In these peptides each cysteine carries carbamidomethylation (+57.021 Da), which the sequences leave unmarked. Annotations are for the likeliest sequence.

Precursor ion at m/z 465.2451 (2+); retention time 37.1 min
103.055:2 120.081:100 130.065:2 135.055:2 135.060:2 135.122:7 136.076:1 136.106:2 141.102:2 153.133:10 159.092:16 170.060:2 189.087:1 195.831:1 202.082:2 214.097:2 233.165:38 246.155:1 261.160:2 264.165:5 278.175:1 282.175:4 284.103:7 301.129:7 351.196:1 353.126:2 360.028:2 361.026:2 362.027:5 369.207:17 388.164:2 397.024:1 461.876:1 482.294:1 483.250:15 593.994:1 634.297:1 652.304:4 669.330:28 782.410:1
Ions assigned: 120.081 is F immonium | 135.122 is y1-H2O | 136.106 is y1-NH3 | 153.133 is y1 | 159.092 is W immonium | 202.082 is internal NS | 233.165 is a2 | 261.160 is b2 | 264.165 is y2-H2O | 282.175 is y2 | 301.129 is internal WN | 351.196 is y3-H2O | 369.207 is y3 | 388.164 is internal WNS | 483.250 is y4 | 652.304 is y5-NH3 | 669.330 is y5 | 782.410 is y6
Sequence: FIWNSEK(+6.02), 99%
Modifications: a heavy SILAC label on K7
Chemical formula: C38[13C]6H62N10O12
Monoisotopic mass: 928.4750 Da
Intensity explained: 86%
Cleavages seen: 6 of 6
Source protein: Sodium/potassium-transporting ATPase subunit beta-1 (Atp1b1, P14094)
Location: 15-21
Taxon: Mus musculus
Precursor neutral mass: 928.476 Da
Order not fixed by the main ion series: none

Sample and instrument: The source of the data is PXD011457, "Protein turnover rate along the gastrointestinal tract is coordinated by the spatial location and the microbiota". The sample under study is from Mus musculus. The sample: treatment: germ-free. Enzymatic digestion was performed using trypsin. Fragmentation: HCD.